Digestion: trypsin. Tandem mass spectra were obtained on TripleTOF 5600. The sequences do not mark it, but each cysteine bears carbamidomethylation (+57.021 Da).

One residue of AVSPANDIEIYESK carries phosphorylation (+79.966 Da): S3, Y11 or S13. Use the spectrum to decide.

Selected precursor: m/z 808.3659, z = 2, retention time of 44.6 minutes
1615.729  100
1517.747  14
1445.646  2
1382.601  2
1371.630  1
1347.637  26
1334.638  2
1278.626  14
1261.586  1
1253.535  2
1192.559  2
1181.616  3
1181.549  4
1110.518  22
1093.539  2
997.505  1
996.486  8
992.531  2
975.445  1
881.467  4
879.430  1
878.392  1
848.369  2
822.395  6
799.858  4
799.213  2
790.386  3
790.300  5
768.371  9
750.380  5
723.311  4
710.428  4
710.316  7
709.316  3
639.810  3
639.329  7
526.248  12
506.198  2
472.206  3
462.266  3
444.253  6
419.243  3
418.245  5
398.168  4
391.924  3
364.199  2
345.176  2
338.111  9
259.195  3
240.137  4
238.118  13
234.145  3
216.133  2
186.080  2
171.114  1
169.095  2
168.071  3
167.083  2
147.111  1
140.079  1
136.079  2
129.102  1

Answer: S3 (AVS[Phospho]PANDIEIYESK). Checked against y(4) at 526.248, y(9) at 1110.518 and y(11) at 1278.626: S3 fits, no fit for Y11. The site that agrees with y(4) at 526.248, y(9) at 1110.518 and y(11) at 1278.626 is S3 and not S13.

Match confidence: 99%
Assigned peaks: p = 1615.73; y(12)-98 = 1347.64; y(9) = 1110.52; y(11) = 1278.63; y(4) = 526.25; b(3) = 338.11; y(6) = 768.37; y(8) = 996.49; y(5) = 639.33; b(8)-98 = 750.38; b(3)-98 = 240.14; y(10) = 1181.55; y(7) = 881.47; internal PAND = 398.17; y(12)^2 = 723.31; p-17^2 = 799.86; y(2) = 234.15; y(11)^2 = 639.81; y(3)-18 = 345.18; b(5) = 506.20; b(11) = 1253.54; b(12) = 1382.60; internal PA = 169.10; y(2)-18 = 216.13; b(8) = 848.37; y(12) = 1445.65; y(1)-18 = 129.10; y(1) = 147.11; b(2) = 171.11; b(9)-98 = 879.43; y(11)-17 = 1261.59; b(13)-98 = 1371.63